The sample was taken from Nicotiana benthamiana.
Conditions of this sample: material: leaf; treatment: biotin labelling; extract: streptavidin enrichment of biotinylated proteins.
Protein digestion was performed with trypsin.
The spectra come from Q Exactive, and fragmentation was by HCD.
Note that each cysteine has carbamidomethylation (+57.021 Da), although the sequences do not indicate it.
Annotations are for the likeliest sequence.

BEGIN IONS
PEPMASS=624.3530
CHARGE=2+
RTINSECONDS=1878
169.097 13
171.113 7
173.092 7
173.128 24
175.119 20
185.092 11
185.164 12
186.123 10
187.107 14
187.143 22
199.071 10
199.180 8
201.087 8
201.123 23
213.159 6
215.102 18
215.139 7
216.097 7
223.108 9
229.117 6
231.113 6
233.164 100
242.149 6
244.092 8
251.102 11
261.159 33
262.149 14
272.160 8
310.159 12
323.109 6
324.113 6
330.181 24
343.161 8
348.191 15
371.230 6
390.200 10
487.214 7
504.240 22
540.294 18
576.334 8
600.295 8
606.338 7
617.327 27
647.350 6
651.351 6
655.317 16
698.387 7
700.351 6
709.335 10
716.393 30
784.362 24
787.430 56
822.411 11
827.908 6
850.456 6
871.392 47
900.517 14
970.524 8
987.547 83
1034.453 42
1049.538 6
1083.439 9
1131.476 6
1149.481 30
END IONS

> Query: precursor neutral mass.
1246.691 Da = 2 × (m/z − 1.00728).

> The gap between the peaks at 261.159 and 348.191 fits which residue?
A difference of 87.032 is observed; it matches serine (S), residue mass 87.032.

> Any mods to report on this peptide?
Nope.

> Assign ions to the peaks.
390.200 y3 +NEK
504.240 y4 +N
617.327 y5 +L
716.393 y6 +V
787.430 y7 +A
900.517 y8 +I
987.547 y9 +S
261.159 b2 +FI
348.191 b3 +S
487.214 y4-NH3
600.295 y5-NH3
698.387 y6-H2O
970.524 y9-NH3
330.181 b3-H2O
233.164 a2
171.113 int AV
173.128 int IS-CO
185.164 int VL-CO
201.123 int IS
213.159 int VL
216.097 int NE-CO
244.092 int NE
272.160 int SIA
371.230 int SIAV

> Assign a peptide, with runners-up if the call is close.
FISIAVLNNEK
Est. probability: 99%

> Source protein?
Acyl-CoA-binding domain-containing protein 3-like isoform X1 (LOC104249235, A0A1U7YII6, Nicotiana sylvestris), residues 24 to 34; it is shared, with other genes numbering 1.

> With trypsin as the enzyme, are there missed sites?
No missed cleavages.

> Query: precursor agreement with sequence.
Theory gives m/z 624.3533; the error is then -0.6 ppm.